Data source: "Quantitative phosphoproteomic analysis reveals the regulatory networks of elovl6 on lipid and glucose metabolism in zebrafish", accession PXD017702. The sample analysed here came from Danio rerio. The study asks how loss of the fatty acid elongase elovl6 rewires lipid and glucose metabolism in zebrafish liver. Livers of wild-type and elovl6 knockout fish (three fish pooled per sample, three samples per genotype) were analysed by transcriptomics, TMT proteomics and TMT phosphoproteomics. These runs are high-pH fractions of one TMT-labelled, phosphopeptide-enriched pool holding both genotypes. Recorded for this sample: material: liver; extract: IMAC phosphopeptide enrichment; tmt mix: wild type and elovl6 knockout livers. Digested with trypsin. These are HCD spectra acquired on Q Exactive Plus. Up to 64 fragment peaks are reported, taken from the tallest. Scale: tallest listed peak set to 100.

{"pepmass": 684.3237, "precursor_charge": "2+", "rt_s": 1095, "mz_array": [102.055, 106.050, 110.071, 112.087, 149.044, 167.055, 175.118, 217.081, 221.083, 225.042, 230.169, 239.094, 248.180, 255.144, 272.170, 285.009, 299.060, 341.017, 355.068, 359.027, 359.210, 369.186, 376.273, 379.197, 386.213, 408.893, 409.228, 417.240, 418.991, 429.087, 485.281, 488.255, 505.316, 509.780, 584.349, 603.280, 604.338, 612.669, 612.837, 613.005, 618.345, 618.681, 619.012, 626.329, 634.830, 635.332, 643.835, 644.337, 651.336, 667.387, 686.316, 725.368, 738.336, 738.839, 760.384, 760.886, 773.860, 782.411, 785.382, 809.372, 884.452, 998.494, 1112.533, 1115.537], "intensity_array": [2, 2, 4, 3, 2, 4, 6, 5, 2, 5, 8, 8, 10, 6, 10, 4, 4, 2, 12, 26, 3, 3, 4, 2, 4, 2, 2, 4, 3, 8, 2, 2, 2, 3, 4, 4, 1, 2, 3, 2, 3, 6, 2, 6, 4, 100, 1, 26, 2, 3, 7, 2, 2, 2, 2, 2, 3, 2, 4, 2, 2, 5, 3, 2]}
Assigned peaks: precursor-H3PO4++ = 635.332, y2 = 272.170, cleaved tag = 230.169, b4-H3PO4 = 686.316, y1 = 175.118, y2-NH3 = 255.144, b7-H3PO4 = 998.494, b3 = 603.280, b5-H3PO4 = 785.382, y3 = 386.213, y5 = 584.349, y6-H3PO4 = 667.387, R-NH3 immonium = 112.087, y3-NH3 = 369.186, b1 = 359.210, E immonium = 102.055, b2 = 488.255, y7-H3PO4 = 782.411, b6-H3PO4 = 884.452, y4 = 485.281
Likeliest peptide: (tmt)-EEDT(ph)VVNPR
Conf.: 0.99
Mass error: -0.3 ppm
Share of listed intensity explained: 48%
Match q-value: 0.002
Cleavage: one end was not made by the enzyme